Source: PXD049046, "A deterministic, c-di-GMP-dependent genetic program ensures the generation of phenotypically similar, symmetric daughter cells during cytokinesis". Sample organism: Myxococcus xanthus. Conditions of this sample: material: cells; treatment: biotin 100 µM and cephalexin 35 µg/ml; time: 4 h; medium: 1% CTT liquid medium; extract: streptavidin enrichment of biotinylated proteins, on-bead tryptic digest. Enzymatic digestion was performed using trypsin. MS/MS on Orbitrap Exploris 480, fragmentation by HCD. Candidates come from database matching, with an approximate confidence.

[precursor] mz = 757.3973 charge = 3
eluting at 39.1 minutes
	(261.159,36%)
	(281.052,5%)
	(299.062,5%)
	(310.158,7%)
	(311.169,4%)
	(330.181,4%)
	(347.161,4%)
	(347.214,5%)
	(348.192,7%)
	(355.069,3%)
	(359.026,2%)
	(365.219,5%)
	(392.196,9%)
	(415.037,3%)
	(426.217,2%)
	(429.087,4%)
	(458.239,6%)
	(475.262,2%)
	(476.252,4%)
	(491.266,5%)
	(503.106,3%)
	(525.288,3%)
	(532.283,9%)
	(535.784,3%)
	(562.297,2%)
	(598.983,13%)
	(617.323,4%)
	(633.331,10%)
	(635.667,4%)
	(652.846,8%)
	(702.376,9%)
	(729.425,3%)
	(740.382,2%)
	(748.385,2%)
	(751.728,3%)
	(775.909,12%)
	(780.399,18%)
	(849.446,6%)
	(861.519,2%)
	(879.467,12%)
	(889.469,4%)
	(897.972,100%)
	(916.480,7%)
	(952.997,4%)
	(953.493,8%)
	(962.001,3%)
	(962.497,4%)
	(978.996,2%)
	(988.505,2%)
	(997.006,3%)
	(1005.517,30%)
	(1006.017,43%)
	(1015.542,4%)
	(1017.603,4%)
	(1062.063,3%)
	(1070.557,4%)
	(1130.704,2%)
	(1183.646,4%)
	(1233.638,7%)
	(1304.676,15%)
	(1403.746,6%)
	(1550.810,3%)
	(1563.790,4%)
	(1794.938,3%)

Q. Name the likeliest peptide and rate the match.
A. FLSQPFFVAK(bio)VFTGKDGR (confidence 90%)

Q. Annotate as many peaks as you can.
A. 261.159 b2, 330.181 b3-H2O, 348.192 b3, 392.196 internal-PFF, 426.217 internal-AK(bio), 458.239 b4-H2O, 475.262 y4, 476.252 b4, 491.266 internal-PFFV, 525.288 internal-VAK(bio), 532.283 y5, 617.323 y9++, 633.331 y6, 652.846 y10++, 702.376 y11++, 751.728 parent-NH3+++, 775.909 y12++, 780.399 y7, 849.446 y13++, 879.467 y8, 897.972 y14++, 916.480 internal-PFFVAK(bio), 952.997 y15-H2O++, 953.493 y15-H2O++ isotope, 962.001 y15++, 962.497 y15++ isotope, 997.006 y16-NH3++, 1005.517 y16++, 1006.017 y16++ isotope, 1062.063 y17++, 1233.638 y9, 1304.676 y10, 1403.746 y11, 1550.810 y12, 1794.938 y14

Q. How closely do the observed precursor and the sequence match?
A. The deviation from the calculated m/z of 757.3979 is -0.8 ppm.